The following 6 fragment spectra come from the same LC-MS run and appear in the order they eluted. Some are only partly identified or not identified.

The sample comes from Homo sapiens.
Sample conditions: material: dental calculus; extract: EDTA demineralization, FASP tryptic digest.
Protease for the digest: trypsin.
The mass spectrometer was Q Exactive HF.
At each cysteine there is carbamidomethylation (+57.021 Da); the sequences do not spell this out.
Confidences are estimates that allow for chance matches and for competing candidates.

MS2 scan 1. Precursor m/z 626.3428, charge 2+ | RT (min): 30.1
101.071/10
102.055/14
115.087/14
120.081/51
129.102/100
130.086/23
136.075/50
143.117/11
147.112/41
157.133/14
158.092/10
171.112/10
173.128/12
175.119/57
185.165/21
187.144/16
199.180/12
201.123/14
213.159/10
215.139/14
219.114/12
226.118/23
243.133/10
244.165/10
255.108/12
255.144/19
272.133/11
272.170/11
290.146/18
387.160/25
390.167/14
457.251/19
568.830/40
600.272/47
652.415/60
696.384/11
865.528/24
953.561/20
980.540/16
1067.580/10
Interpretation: N(deam)RN(deam)VNPVALPR
Chance of being right: 98%
PTMs: deamidation on N1 and deamidation on N3; Elemental formula: C53H90N18O17; Mass error: -1.7 ppm; Precursor neutral mass: 1250.671 Da
Fragment ions:
* 652.415 = y6
* 175.119 = y1
* 600.272 = b5
* 568.830 = y10++
* 387.160 = b3
* 865.528 = y8
* 255.144 = y2-NH3
* 980.540 = y9
* 255.108 = b2-NH3
* 272.170 = y2
* 272.133 = b2
* 158.092 = y1-NH3

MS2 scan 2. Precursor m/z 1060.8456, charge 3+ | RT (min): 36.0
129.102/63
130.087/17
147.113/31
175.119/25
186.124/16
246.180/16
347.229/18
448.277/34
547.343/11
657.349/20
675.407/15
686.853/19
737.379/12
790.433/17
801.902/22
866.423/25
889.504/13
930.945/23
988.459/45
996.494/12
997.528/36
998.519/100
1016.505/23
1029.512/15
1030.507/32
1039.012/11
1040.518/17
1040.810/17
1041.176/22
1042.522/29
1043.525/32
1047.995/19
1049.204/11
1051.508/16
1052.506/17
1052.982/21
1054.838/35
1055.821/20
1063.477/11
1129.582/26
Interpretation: unknown
Precursor neutral mass: 3179.515 Da

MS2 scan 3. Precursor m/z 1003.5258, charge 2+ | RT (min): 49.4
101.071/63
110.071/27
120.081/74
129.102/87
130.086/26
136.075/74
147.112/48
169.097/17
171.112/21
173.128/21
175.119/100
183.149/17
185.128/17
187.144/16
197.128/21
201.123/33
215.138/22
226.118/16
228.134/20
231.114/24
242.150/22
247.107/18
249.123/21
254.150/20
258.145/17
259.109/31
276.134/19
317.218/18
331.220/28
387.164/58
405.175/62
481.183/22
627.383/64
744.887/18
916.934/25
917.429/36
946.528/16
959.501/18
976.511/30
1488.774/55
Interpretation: EFQLPSSQISM(diox)VPNVGLK
Chance of being right: 40%
Precursor neutral mass: 2005.037 Da
Fragment ions:
* 129.102 = y1-H2O
* 120.081 = imm(F)
* 627.383 = y6
* 101.071 = imm(Q)
* 405.175 = b3
* 387.164 = b3-H2O
* 1488.774 = y14
* 147.112 = y1
* 917.429 = b8
* 201.123 = int(IS)
* 259.109 = b2-H2O
* 976.511 = y9
* 130.086 = y1-NH3
* 242.150 = int(QL)
* 249.123 = a2
* 173.128 = int(IS-CO)
* 171.112 = int(GL)
* 197.128 = int(VP)
* 276.134 = int(FQ)
* 744.887 = y14++
* 317.218 = y3

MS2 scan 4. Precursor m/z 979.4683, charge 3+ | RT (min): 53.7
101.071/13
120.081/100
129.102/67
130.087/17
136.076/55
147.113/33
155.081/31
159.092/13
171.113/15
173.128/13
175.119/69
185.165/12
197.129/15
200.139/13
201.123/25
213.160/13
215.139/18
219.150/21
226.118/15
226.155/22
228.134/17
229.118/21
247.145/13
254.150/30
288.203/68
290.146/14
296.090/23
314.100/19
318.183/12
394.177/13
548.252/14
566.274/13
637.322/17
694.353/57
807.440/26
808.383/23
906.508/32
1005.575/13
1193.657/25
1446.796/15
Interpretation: FVM(ox)TAASCFQ(deam)SQNPGVSTVVLGAYDLR selected as M+1
Chance of being right: 35%
Not ruled out: FVM(ox)TAASCFQSQ(deam)NPGVSTVVLGAYDLR selected as M+1 (prob. 35%); FVM(ox)TAASCFQ(deam)SQN(deam)PGVSTVVLGAYDLR (prob. 5%); FVM(ox)TAASCFQSQ(deam)N(deam)PGVSTVVLGAYDLR (prob. 5%)
Precursor neutral mass: 2935.383 Da (M+1 peak)
Fragment ions, taking the likeliest candidate:
* 120.081 = imm(F)
* 175.119 = y1
* 288.203 = y2
* 694.353 = y6
* 136.076 = imm(Y)
* 906.508 = y8
* 155.081 = int(PG)
* 254.150 = int(PGV)
* 807.440 = y7
* 201.123 = int(TV)
* 1193.657 = y11
* 229.118 = int(DL)
* 219.150 = a2
* 637.322 = y5
* 171.113 = int(LG)
* 1446.796 = y14
* 548.252 = b5-H2O
* 1005.575 = y9
* 247.145 = b2
* 173.128 = int(TV-CO)
* 101.071 = imm(Q)
* 566.274 = b5
* 213.160 = int(VL)
* 394.177 = b3
* 185.165 = int(VL-CO)

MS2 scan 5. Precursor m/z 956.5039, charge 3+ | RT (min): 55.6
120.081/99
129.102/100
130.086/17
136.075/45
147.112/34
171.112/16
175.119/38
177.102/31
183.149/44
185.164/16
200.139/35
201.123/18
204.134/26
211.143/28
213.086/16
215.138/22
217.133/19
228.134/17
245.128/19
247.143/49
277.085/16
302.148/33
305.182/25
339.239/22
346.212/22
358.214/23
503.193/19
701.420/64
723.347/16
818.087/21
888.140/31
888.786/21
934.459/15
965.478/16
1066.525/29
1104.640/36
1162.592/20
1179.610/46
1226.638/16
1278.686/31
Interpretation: GFPIKEDFLEQ(deam)SEQLFGAKPVSLTGK selected as M+1
Chance of being right: 50%
Not ruled out: GFPIKEDFLEQSEQ(deam)LFGAKPVSLTGK selected as M+1 (prob. 40%)
Precursor neutral mass: 2866.490 Da (M+1 peak)
Fragment ions, taking the likeliest candidate:
* 129.102 = y1-H2O
* 120.081 = imm(F)
* 701.420 = y7
* 1104.640 = y11
* 147.112 = y1
* 302.148 = b3
* 888.140 = y24+++
* 177.102 = a2
* 204.134 = y2
* 305.182 = y3
* 358.214 = int(FPI)
* 339.239 = int(PIK)
* 1162.592 = y21++
* 201.123 = y4-NH3++
* 130.086 = y1-NH3
* 1226.638 = y22++
* 934.459 = b8

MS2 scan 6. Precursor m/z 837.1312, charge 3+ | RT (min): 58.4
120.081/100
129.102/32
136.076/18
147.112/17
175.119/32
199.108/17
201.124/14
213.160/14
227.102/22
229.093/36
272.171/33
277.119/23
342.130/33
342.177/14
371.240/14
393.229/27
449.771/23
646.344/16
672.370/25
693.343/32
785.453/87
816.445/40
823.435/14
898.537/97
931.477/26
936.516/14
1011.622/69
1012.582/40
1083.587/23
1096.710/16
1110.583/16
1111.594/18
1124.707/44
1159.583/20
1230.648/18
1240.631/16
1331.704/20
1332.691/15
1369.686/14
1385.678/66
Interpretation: SRDLSLLILLPEDIN(deam)GLEQLEK
Chance of being right: 90%
PTMs: deamidation on N15; Elemental formula: C111H189N27O38; Mass error: +1.2 ppm; Precursor neutral mass: 2508.372 Da
Fragment ions:
* 898.537 = b8
* 785.453 = b7
* 1011.622 = b9
* 1385.678 = y12
* 1124.707 = b10
* 816.445 = y7
* 342.130 = int(PED)
* 129.102 = y1-H2O
* 693.343 = y12++
* 393.229 = b7++
* 931.477 = y8
* 672.370 = b6
* 449.771 = b8++
* 227.102 = int(PE)
* 1159.583 = y10
* 147.112 = y1
* 199.108 = int(PE-CO)
* 1096.710 = a10
* 646.344 = y5
* 201.124 = int(LS)